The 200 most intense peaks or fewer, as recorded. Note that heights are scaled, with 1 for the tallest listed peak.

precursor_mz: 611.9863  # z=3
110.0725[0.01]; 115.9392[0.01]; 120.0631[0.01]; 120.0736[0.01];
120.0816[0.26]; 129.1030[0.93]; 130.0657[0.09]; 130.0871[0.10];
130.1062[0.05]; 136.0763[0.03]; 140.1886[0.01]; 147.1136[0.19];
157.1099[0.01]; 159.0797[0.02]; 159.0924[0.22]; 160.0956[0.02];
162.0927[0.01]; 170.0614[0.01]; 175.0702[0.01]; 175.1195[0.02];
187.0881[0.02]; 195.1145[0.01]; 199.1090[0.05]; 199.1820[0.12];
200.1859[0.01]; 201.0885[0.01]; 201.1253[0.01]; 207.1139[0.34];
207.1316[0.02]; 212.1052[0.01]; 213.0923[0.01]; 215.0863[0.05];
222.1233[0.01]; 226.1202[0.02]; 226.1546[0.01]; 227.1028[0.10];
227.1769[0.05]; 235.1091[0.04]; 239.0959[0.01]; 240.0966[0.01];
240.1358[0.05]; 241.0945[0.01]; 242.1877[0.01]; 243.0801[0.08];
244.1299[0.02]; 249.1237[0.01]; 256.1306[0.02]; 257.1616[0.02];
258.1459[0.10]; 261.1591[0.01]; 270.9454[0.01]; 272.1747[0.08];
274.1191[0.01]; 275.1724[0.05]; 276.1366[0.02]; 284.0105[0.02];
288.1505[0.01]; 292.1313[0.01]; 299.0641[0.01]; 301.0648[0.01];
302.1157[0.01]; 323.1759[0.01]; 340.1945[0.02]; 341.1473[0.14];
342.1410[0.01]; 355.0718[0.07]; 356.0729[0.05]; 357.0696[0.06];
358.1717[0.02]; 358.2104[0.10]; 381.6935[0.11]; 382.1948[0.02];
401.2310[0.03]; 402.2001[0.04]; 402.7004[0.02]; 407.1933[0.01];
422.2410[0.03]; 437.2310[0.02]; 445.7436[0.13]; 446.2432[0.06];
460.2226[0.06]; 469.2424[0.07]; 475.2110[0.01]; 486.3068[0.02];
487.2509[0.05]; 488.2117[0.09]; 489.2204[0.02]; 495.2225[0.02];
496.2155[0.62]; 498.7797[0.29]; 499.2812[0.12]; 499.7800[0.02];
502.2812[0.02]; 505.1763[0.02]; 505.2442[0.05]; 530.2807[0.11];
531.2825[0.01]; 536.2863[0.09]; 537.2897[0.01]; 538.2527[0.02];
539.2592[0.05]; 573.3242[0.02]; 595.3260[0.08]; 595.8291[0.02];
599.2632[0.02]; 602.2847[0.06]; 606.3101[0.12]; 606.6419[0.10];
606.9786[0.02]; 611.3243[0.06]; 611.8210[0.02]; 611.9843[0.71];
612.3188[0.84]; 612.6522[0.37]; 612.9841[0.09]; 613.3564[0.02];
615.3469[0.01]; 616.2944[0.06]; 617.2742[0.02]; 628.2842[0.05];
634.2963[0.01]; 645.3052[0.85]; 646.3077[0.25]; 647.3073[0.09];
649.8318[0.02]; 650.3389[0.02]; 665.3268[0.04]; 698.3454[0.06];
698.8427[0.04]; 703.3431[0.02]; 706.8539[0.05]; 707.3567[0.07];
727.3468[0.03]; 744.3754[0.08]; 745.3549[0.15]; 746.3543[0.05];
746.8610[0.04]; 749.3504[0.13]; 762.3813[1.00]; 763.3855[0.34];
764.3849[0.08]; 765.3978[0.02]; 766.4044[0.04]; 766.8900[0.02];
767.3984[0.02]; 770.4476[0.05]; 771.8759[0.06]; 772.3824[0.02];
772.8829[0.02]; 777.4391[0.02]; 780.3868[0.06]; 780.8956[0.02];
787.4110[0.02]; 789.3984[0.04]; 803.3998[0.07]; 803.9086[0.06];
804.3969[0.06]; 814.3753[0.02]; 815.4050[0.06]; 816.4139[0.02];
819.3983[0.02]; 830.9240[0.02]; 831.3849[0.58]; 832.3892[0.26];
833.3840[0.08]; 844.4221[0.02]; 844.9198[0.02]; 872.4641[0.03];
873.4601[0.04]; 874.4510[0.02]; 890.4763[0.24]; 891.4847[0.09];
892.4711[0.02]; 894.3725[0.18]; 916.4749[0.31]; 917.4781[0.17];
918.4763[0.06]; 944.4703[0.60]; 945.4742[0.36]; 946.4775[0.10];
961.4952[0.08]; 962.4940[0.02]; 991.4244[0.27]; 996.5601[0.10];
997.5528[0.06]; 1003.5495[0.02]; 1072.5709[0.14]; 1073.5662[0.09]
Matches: {"RMLEDWIKPENFQK": "almost certain, 99%"}
Modifications: none | Calculated mass: 1832.9243 Da | Matched intensity: 70% | From protein: Glutamyl aminopeptidase (ENPEP, Q07075) | Protein positions: 487-500 | Organism: Homo sapiens | Neutral mass: 1832.937 Da | Order taken from the database: R1-M2
Peak identities: immonium F = 120.0816, y_1-H2O = 129.1030, y_1-NH3 = 130.0871, y_1-H2O isotope = 130.1062, y_1 = 147.1136, immonium W = 159.0924, immonium W isotope = 160.0956, PE-CO internal = 199.1090, KP internal = 226.1546, PE internal = 227.1028, IK internal = 242.1877, y_2-H2O = 257.1616, y_2-NH3 = 258.1459, DW-CO internal = 274.1191, y_2 = 275.1724, FQ internal = 276.1366, b_2 = 288.1505, DW internal = 302.1157, PEN internal = 341.1473, y_6 2+ = 381.6935, y_6 2+ isotope = 382.1948, b_3 = 401.2310, b_6-H2O 2+ = 407.1933, y_3 = 422.2410, y_7-NH3 2+ = 437.2310, y_7 2+ = 445.7436, y_7 2+ isotope = 446.2432, KPEN internal = 469.2424, y_8 2+ = 502.2812, b_4 = 530.2807, b_4 isotope = 531.2825, y_4 = 536.2863, y_4 isotope = 537.2897, y_9 2+ = 595.3260, y_9 2+ isotope = 595.8291, prec-NH3 3+ = 606.3101, prec-NH3 3+ isotope = 606.6419, prec-NH3 3+ 2nd isotope = 606.9786, prec 3+ = 611.9843, prec 3+ isotope = 612.3188, prec 3+ 2nd isotope = 612.6522, prec 3+ 3rd isotope = 612.9841, b_5-NH3 = 628.2842, b_5 = 645.3052, b_5 isotope = 646.3077, b_5 2nd isotope = 647.3073, b_10 2+ = 649.8318, b_10 2+ isotope = 650.3389, y_5 = 665.3268, b_11-NH3 2+ = 698.3454, b_11-NH3 2+ isotope = 698.8427, b_11 2+ = 706.8539, b_11 2+ isotope = 707.3567, y_6-H2O = 744.3754, y_6-NH3 = 745.3549, y_6-NH3 isotope = 746.3543, y_6 = 762.3813, y_6 isotope = 763.3855, y_6 2nd isotope = 764.3849, y_12-NH3 2+ = 765.3978, b_12-NH3 2+ = 771.8759, b_12-NH3 2+ isotope = 772.3824, b_12-NH3 2+ 2nd isotope = 772.8829, b_12 2+ = 780.3868, b_12 2+ isotope = 780.8956, b_6 = 831.3849, b_6 isotope = 832.3892, b_13 2+ = 844.4221, b_13 2+ isotope = 844.9198, y_7-H2O = 872.4641, y_7-NH3 = 873.4601, y_7 = 890.4763, y_7 isotope = 891.4847, a_7 = 916.4749, prec 2+ = 917.4781, b_7 = 944.4703, b_7 isotope = 945.4742, b_7 2nd isotope = 946.4775, y_8 = 1003.5495, b_8 = 1072.5709, b_8 isotope = 1073.5662

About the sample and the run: Sample origin: Homo sapiens. Fragmented using HCD.